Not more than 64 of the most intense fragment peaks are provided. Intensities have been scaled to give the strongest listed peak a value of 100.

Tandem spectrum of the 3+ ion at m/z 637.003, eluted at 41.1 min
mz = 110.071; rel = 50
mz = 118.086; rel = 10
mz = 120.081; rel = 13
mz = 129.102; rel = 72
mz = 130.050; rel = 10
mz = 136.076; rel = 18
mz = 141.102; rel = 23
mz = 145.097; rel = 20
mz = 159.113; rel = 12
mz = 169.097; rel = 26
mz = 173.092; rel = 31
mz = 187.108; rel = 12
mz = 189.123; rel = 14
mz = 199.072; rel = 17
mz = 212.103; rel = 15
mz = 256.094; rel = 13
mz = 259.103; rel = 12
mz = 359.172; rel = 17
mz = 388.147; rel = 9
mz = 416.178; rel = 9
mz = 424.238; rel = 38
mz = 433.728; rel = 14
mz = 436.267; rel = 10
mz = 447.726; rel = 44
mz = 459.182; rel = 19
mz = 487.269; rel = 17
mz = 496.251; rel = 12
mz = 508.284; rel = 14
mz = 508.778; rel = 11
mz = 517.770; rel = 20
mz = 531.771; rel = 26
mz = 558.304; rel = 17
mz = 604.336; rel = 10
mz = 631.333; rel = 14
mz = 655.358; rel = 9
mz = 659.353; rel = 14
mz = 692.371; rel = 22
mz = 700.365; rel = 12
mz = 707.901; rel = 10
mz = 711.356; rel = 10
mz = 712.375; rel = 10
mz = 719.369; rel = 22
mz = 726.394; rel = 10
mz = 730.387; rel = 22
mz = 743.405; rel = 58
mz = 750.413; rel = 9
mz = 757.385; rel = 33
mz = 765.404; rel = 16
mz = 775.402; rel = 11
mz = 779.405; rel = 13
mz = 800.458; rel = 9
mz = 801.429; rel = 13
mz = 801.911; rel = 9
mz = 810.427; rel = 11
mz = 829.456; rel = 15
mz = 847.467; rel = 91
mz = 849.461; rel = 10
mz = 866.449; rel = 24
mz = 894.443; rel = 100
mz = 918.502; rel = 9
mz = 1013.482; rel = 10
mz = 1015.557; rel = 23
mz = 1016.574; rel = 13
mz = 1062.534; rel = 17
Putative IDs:
* (ac)-SSGNAKIGHPAPNFKATAV - confident
Molecular formula: C84H133N25O26
Theoretical neutral mass: 1907.9854 Da
Matched intensity: 67%
Residues the ladder does not order: S2-N4, K6-I7, N13-A16
Peak assignments: 110.071 (Imm-H), 118.086 (y1), 120.081 (Imm-F), 130.050 (b1), 141.102 (internal PA-CO), 145.097 (internal AT-CO), 169.097 (internal PA), 173.092 (internal AT), 189.123 (y2), 199.072 (b2-H2O), 212.103 (internal PN), 256.094 (b3-H2O), 259.103 (internal SGN), 359.172 (internal PNF), 388.147 (b4), 424.238 (y8^2), 436.267 (internal KIGH), 447.726 (b9^2), 459.182 (b5), 487.269 (internal PNFK), 496.251 (b10^2), 508.284 (y10^2), 531.771 (b11^2), 558.304 (internal PNFKA), 631.333 (parent-NH3^3), 655.358 (internal PAPNFK), 659.353 (internal PNFKAT), 700.365 (b7), 750.413 (y7), 757.385 (b8), 801.911 (b16-NH3^2), 810.427 (b16^2), 829.456 (y8-H2O), 847.467 (y8), 866.449 (a9), 894.443 (b9), 918.502 (y9), 1015.557 (y10), 1062.534 (b11)

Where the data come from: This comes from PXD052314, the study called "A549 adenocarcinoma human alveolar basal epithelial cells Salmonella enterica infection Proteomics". Species in the dataset: Escherichia coli and Homo sapiens. Experimental condition: strain: A549; material: cells. There was no protease digestion in this experiment. Run on Orbitrap Exploris 480, fragmented with HCD.